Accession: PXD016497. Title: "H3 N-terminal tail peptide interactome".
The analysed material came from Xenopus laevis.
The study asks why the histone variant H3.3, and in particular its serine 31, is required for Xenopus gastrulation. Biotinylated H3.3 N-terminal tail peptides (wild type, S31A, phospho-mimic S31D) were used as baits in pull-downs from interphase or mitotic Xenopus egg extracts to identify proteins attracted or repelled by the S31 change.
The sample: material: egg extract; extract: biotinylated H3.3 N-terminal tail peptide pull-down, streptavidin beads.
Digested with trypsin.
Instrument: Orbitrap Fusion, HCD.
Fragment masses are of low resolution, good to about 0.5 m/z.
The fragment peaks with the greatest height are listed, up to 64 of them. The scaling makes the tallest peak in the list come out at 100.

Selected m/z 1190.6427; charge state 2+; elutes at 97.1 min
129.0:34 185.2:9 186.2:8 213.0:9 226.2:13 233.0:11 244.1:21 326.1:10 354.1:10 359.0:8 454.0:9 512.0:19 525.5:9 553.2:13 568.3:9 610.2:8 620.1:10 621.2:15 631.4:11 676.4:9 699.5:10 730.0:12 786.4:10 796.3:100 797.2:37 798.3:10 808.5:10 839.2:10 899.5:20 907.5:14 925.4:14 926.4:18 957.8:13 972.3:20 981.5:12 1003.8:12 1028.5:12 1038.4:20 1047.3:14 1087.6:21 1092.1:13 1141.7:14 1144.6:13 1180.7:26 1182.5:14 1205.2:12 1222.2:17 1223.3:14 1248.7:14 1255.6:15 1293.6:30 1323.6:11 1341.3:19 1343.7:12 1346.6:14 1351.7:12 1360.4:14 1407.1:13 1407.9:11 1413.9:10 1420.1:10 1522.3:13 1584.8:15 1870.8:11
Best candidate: GLKNVFDEAILAALEPPETQPK, 90%
Mods: none | Theoretical neutral mass: 2379.2686 Da | Backbone bonds with an ion: 6 of 21 | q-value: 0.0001 | Stretches of unproven order: G1-I10, P16-Q20, P21-K22
Labelled peaks: 129.0 y1-H2O, 226.2 y2-H2O, 244.1 y2, 354.1 y3-H2O, 796.3 y7, 797.2 y7 13C, 925.4 y8, 1038.4 y9, 1087.6 b10, 1180.7 y11, 1182.5 b11-H2O, 1293.6 y12, 1584.8 b15